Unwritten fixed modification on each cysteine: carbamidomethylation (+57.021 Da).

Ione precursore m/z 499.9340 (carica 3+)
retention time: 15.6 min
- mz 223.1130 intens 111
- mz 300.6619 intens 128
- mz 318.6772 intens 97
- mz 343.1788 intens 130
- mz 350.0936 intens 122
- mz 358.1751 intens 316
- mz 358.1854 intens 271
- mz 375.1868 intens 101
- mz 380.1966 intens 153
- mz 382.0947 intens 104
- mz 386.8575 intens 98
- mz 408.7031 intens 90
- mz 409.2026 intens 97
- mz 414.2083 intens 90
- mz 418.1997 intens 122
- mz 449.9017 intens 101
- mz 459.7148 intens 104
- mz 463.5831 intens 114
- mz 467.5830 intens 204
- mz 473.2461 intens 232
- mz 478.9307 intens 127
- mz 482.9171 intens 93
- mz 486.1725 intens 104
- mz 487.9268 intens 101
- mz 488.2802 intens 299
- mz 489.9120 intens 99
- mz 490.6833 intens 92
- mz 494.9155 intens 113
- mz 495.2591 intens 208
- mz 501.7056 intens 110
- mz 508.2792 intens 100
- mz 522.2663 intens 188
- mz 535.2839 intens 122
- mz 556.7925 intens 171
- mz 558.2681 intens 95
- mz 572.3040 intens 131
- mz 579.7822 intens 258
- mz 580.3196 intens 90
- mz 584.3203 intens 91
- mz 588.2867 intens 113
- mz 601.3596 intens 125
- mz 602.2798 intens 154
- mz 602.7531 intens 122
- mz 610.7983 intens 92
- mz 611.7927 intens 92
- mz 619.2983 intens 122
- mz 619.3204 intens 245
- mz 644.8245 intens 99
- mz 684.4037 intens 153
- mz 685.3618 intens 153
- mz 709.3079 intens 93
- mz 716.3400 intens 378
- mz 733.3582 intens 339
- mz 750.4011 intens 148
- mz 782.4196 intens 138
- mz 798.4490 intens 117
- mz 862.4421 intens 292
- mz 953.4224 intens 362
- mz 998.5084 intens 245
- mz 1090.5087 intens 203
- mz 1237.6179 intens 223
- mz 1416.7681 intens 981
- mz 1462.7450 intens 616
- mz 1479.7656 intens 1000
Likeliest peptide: QKEHLNM[Oxidation]LNNLK (0.99)
Mods: oxidation on M7
Calculated mass: 1496.7769 Da
Precursor mass error: +2.1 ppm
Explained intensity: 18%
Bond coverage: 6 of 11
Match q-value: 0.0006
Source protein: Sec translocon accessory complex subunit YajC (CCNA_02071, A0A0H3CB17)
Precursor neutral mass: 1496.780 Da
Peak assignments: {"733.3582": "b6-NH3", "488.2802": "y4", "862.4421": "y7", "619.3204": "b5-NH3", "556.7925": "y9 2+", "684.4037": "y6-CH4SO", "685.3618": "y11 2+", "750.4011": "b6", "601.3596": "y5", "318.6772": "b5 2+", "610.7983": "b10-H2O 2+"}

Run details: Material from Caulobacter vibrioides NA1000 was analysed. Recorded for this sample: strain: NA1000; medium: PYE. Digest: trypsin. Acquisition instrument: timsTOF Pro.